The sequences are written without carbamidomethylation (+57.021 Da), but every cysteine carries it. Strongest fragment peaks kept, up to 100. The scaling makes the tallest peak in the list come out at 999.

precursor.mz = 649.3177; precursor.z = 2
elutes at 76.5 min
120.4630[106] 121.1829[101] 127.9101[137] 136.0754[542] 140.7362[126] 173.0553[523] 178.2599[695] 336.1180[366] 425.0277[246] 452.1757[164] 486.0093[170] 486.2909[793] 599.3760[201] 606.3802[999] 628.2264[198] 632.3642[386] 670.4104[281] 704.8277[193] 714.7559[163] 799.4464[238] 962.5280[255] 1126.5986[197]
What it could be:
* [Carbamyl]-EYYEALPELK	strong
Error: -2.3 ppm | Bonds covered: 6 of 9 | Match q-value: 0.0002 | Protein's organism: Mus musculus | Measured neutral mass: 1296.621 Da
Assigned peaks:
immonium Y 136.0754
b1 173.0553
b2 336.1180
y4 486.2909
y5 599.3760
b4 628.2264
y6 670.4104
y7 799.4464
y8 962.5280

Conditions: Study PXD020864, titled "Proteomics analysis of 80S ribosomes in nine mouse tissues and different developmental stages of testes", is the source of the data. In terms of species, the sample is from Mus musculus. 80S monosomes isolated; proteins extracted in urea buffer, trypsin digested, desalted on tC18 Sep-Pak; nanoLC (Easy-nLC 1200, PepMap C18 trap and 25 cm analytical column) coupled to Orbitrap Fusion Lumos. Sample details: material: liver; time: adult; extract: 80S ribosome (monosome) proteins. Proteolysis: trypsin. These are HCD spectra acquired on Orbitrap Fusion Lumos.